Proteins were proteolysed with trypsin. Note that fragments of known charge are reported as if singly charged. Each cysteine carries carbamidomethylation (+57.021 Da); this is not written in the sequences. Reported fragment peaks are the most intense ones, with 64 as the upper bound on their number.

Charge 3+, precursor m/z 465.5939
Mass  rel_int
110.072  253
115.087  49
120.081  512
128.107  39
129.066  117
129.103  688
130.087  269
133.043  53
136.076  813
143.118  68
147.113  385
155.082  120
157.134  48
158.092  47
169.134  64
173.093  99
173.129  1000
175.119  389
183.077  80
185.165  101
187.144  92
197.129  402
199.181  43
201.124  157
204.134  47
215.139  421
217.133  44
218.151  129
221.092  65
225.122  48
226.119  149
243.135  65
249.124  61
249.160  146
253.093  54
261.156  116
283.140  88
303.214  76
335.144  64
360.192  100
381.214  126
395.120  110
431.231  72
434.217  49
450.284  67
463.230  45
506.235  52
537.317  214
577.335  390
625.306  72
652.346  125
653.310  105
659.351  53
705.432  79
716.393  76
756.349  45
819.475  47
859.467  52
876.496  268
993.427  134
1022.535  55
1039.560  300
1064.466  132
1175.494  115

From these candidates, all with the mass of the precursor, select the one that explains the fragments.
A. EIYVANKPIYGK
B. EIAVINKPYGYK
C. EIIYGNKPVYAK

C, peptide EIIYGNKPVYAK. b and y ions matched to peaks: 6 for A, 2 for B and 9 for C.

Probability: 99%
Peaks accounted for: 129.103 y1-H2O; 130.087 y1-NH3; 136.076 imm. Y; 147.113 y1; 201.124 y2-NH3; 215.139 a2; 218.151 y2; 225.122 b2-H2O; 243.135 b2; 360.192 int(PVY); 381.214 y3; 431.231 int(PVYA); 463.230 int(YGNK); 577.335 y5; 705.432 y6; 819.475 y7; 859.467 y8-NH3; 876.496 y8; 1022.535 y9-NH3; 1039.560 y9